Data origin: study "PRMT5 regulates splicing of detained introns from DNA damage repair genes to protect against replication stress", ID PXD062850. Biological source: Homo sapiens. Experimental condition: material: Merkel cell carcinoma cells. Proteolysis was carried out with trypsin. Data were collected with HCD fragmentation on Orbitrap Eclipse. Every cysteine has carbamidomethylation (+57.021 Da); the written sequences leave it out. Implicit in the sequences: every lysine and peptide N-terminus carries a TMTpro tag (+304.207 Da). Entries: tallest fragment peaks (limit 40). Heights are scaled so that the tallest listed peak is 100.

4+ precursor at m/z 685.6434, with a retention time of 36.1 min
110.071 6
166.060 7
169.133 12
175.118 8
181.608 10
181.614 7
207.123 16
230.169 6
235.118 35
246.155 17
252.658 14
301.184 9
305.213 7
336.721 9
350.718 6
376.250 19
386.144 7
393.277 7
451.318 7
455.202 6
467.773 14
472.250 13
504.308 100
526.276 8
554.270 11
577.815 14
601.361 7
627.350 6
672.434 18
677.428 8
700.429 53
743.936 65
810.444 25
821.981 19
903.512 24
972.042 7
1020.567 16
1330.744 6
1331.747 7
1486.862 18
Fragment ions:
504.308	b2+
743.936	y10++
700.429	b4+
235.118	int(PH)
810.444	y7+
903.512	y13++
821.981	y12++
376.250	b1+
1486.862	y10+
672.434	a4+
246.155	y2+
207.123	int(PH-CO)
1020.567	y15++
577.815	b8++
467.773	b6++
472.250	y4+
554.270	int(PHYGV)
677.428	int(PFK)
175.118	y1+
601.361	b3+
972.042	y14++
305.213	tag ion
110.071	Imm-H
455.202	int(PHYG)
627.350	b9++
Call: AQPVPHYGVPFKPQIPEAR (99%)
PTMs: only the fixed ones
Molecular formula: C116[13C]14H201N29[15N]4O31
Error: -2.6 ppm
Intensity explained: 81%
Bond coverage: 13 of 18
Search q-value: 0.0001
Protein's organism: Homo sapiens
Order not shown by the fragments: P10-K12, P13-I15, P16-E17